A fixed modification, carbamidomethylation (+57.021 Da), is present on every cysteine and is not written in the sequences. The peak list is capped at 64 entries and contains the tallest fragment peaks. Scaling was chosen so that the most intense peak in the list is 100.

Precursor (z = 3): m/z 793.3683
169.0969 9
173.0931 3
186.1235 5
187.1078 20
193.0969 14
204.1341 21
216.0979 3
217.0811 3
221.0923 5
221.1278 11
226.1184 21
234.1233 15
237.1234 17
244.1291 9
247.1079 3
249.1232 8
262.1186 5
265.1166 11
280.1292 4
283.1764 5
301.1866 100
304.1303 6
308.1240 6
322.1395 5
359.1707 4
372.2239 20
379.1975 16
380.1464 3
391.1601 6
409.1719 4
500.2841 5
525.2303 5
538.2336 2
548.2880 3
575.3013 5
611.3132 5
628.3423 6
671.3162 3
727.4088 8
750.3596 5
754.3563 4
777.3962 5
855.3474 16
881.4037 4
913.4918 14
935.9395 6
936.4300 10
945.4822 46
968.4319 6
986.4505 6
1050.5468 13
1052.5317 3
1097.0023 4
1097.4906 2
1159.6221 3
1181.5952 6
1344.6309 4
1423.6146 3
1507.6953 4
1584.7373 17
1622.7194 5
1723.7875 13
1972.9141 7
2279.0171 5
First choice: VSGYTFTDYYMHWVQQAPGK [99%]
Mods: none | Formula: C111H152N26O31S | Calculated mass: 2377.0838 Da | Mass error: -0.3 ppm | Matched intensity: 66% | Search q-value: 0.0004 | Protein: Immunoglobulin heavy variable 1-69-2 (IGHV1-69-2, A0A0G2JMI3) | Order not fixed by the main ion series: G19-K20
Peak annotations:
169.0969  b(2)-H2O+
186.1235  y(2)-H2O+
187.1078  b(2)+
193.0969  GY-CO internal
204.1341  y(2)+
217.0811  TD internal
221.0923  GY internal
221.1278  TF-CO internal
226.1184  b(3)-H2O+
237.1234  YT-CO internal
244.1291  b(3)+
247.1079  YT-H2O internal
249.1232  TF internal
265.1166  YT internal
283.1764  y(3)-H2O+
301.1866  y(3)+
304.1303  GYT-H2O internal
308.1240  SGY internal
322.1395  GYT internal
372.2239  y(4)+
380.1464  TDY internal
409.1719  SGYT internal
500.2841  y(5)+
611.3132  y(6)-NH3+
628.3423  y(6)+
727.4088  y(7)+
754.3563  y(12)++
913.4918  y(8)+
935.9395  y(15)++
986.4505  y(16)++
1050.5468  y(9)+
1181.5952  y(10)+
1344.6309  y(11)+
1507.6953  y(12)+
1622.7194  y(13)+
1723.7875  y(14)+
2279.0171  y(19)+

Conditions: The sample under study is from Homo sapiens. Sample conditions: material: cerebrospinal fluid. The digesting enzyme was trypsin. The data come from Q Exactive. Multiply charged fragments may be listed at their singly charged m/z, since the data were charge-deconvoluted.